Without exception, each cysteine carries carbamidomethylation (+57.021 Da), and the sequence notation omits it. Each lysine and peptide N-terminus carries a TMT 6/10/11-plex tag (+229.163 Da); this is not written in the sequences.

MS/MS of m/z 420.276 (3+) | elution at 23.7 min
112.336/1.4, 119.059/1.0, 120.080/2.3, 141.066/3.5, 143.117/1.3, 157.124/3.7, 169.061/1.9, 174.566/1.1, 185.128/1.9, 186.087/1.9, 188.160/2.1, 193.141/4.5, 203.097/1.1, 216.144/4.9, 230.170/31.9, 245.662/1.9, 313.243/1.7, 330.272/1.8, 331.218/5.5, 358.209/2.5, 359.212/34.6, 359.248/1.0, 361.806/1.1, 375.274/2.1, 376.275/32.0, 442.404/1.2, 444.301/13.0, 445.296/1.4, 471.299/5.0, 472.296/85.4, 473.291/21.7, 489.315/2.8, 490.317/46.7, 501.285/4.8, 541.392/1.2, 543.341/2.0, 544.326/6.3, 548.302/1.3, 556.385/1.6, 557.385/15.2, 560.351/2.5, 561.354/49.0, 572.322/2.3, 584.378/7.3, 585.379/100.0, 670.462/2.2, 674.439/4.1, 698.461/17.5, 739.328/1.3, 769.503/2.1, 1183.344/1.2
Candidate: ELLIANK, probability 0.50 or EILLANK, probability 0.50
I/L variants: identical fragment masses.
Precursor neutral mass: 1257.806 Da
Peak labels for the leading candidate:
376.275 y1
490.317 y2
245.662 y2++
561.354 y3
674.439 y4
359.212 b1
472.296 b2
585.379 b3
698.461 b4
769.503 b5
359.248 y1-NH3
473.291 y2-NH3
543.341 y3-H2O
544.326 y3-NH3
331.218 a1
444.301 a2
557.385 a3
185.128 internal IA
186.087 internal AN
230.170 cleaved tag

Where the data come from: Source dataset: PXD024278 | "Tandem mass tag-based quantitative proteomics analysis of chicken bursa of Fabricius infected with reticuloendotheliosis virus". Source organism: Gallus gallus. Sample conditions: strain: specific-pathogen-free chicken; material: bursa of Fabricius; fraction: 5. The proteins had been digested by trypsin. How were the spectra acquired? On Q Exactive Plus, using HCD.